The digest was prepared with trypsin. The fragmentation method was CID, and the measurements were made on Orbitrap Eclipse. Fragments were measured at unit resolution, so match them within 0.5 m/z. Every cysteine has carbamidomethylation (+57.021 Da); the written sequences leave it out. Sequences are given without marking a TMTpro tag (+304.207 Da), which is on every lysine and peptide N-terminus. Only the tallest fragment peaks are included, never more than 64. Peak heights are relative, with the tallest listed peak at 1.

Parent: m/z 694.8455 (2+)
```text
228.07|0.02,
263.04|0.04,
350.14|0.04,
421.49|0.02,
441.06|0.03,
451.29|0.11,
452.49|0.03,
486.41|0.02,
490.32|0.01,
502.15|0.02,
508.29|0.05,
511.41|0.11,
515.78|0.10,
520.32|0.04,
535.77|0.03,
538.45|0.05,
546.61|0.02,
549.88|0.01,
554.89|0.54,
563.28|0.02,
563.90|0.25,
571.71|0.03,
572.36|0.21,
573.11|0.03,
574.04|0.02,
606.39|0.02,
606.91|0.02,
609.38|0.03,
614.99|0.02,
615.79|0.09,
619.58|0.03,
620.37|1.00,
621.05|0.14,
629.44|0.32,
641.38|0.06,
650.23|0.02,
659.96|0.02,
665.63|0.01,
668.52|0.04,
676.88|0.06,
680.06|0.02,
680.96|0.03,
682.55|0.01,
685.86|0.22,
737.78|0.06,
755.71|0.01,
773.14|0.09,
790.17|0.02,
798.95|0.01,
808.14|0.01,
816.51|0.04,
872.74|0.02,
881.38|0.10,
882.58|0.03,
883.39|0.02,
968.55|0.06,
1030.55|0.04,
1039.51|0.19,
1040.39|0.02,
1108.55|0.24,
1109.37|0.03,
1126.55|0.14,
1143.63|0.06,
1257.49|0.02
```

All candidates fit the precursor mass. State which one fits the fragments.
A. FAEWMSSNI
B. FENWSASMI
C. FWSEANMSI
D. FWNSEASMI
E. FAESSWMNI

Select B (FENWSASMI). Per candidate, the matched b and y ions number 4 for A, 11 for B, 4 for C, 9 for D and 6 for E.

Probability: 99%
Marked peaks: 1108.55: b7-H2O+, 685.86: prec-H2O++, 1039.51: b6+, 1126.55: b7+, 881.38: b4+, 968.55: b5+, 508.29: y5+, 350.14: y3+, 263.04: y2+, 882.58: b4+ iso1, 1109.37: b7-H2O+ iso1, 1040.39: b6+ iso1, 563.28: b2-H2O+